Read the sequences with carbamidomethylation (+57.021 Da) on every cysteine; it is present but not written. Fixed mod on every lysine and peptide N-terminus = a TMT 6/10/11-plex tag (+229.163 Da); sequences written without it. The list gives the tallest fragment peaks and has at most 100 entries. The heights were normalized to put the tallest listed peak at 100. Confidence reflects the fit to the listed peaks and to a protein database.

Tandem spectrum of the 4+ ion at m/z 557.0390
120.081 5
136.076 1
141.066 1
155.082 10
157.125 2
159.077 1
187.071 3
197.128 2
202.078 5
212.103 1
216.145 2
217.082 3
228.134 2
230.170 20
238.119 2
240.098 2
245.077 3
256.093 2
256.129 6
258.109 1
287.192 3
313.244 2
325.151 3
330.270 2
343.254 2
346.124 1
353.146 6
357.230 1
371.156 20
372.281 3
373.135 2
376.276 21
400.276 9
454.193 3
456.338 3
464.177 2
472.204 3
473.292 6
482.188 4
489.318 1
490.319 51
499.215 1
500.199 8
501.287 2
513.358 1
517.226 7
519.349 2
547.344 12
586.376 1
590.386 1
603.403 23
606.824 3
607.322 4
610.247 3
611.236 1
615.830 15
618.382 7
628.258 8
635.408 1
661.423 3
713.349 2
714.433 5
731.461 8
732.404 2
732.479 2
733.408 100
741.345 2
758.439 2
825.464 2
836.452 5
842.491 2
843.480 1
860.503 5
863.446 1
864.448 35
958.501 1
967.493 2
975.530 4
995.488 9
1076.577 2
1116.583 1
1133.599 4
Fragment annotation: 376.276 is y1, 490.319 is y2, 603.403 is y3, 731.461 is y4, 860.503 is y5, 975.530 is y6, 1076.577 is y7, 1133.599 is y8, 615.830 is y9++, 287.192 is b1, 400.276 is b2, 547.344 is b3, 618.382 is b4, 733.408 is b5, 864.448 is b6, 995.488 is b7, 473.292 is y2-NH3, 586.376 is y3-NH3, 714.433 is y4-NH3, 842.491 is y5-H2O, 843.480 is y5-NH3, 958.501 is y6-NH3, 1116.583 is y8-NH3, 606.824 is y9-H2O++, 607.322 is y9-NH3++, 372.281 is a2, 519.349 is a3, 590.386 is a4, 836.452 is a6, 967.493 is a7, 141.066 is internal GT-H2O, 155.082 is internal PG, 159.077 is internal GT, 187.071 is internal AD, 217.082 is internal TD, 228.134 is internal LN, 238.119 is internal PGT-H2O, 240.098 is internal EQ-H2O, 245.077 is internal DE, 256.129 is internal PGT, 258.109 is internal EQ, 346.124 is internal TDE, 371.156 is internal PGTD, 373.135 is internal DEQ, 500.199 is internal PGTDE, 628.258 is internal PGTDEQ, 120.081 is imm F, 230.170 is whole tag
Peptide candidates:
#1 GLFADMMPGTDEQLNK (99%)
Precursor error: -0.2 ppm
Explained intensity: 85%
Bonds covered: 15 of 15
Measured neutral mass: 2224.127 Da
Order not fixed by the main ion series: none

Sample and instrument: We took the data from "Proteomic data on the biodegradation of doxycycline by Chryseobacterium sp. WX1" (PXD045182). The analysed material came from Chryseobacterium sp. P567. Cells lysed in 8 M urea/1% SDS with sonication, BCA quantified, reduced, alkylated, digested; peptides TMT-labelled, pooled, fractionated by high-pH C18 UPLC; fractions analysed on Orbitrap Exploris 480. Conditions of this sample: strain: WX1; material: cells; time: 24 h; medium: doxycycline degradation medium. The sample was digested using trypsin. How were the spectra acquired? On Orbitrap Exploris 480, using HCD.